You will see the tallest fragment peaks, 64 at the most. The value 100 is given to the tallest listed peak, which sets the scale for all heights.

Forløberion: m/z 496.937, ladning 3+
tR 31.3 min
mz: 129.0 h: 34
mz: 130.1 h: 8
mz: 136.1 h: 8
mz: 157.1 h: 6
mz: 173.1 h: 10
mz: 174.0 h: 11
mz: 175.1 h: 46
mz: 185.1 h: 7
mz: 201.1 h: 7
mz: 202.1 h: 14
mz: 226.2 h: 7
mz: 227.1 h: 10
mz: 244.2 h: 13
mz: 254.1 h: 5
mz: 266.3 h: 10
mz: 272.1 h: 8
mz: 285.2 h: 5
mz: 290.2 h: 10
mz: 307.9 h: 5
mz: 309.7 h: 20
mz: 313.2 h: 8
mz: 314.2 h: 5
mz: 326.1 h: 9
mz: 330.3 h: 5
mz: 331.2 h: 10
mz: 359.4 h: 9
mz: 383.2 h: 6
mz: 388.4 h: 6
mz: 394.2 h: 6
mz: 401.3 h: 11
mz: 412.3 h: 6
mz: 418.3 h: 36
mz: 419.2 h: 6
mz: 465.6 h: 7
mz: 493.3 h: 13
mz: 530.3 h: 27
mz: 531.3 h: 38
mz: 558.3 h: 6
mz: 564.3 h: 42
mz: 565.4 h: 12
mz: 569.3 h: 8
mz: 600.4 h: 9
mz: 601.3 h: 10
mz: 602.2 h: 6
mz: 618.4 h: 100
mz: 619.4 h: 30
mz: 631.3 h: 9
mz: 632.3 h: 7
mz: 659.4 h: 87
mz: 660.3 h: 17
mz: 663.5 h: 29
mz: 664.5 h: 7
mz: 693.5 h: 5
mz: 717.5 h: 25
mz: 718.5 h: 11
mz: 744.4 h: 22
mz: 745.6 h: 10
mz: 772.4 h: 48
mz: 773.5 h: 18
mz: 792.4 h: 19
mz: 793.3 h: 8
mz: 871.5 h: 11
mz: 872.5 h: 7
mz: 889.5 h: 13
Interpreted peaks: y1-H2O 157.1 | y1 175.1 | a2 244.2 | b2-H2O 254.1 | b2 or y2-H2O 272.1 | y2 290.2 | y5^2 309.7 | b5^2 330.3 | y6^2 359.4 | b3-H2O 383.2 | b3 401.3 | y3 418.3 | y3 M+1 419.2 | b4 530.3 | y4 531.3 | y5-NH3 601.3 | y5 618.4 | y5 M+1 619.4 | a5 631.3 | b5 659.4 | b5 M+1 660.3 | y6 717.5 | y6 M+1 718.5 | b6 772.4 | b6 M+1 773.5 | b7 871.5 | b7 M+1 872.5
Leading candidate: KE(me)EEELVSLKDR 70%; alternatively K(me)EEEELVSLKDR 15%; alternatively none of these 15%
Source protein: Troponin T, cardiac muscle (TNNT2, P45379)
Location: 125-136
Species: Homo sapiens
Neutral mass: 1487.789 Da

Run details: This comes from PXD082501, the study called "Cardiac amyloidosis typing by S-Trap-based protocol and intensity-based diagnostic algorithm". The sample was taken from Homo sapiens. The study proposes an S-Trap-based microproteomics workflow on laser-capture microdissected Congo-red-positive areas of endomyocardial biopsies, with an intensity-based scoring algorithm for amyloid typing. Mass spectrometry typing was compared with immunohistochemistry and clinical data in patients with cardiac amyloidosis and inconclusive immunohistochemistry or atypical phenotype. The sample: material: endomyocardial biopsy, amyloid-rich microdissected area; clinical group: cardiac amyloidosis; extract: S-Trap tryptic digest. Proteolysis: trypsin. The peptide ions were fragmented by HCD; the mass spectrometer was Orbitrap Fusion. Fragment masses are of low resolution, good to about 0.5 m/z.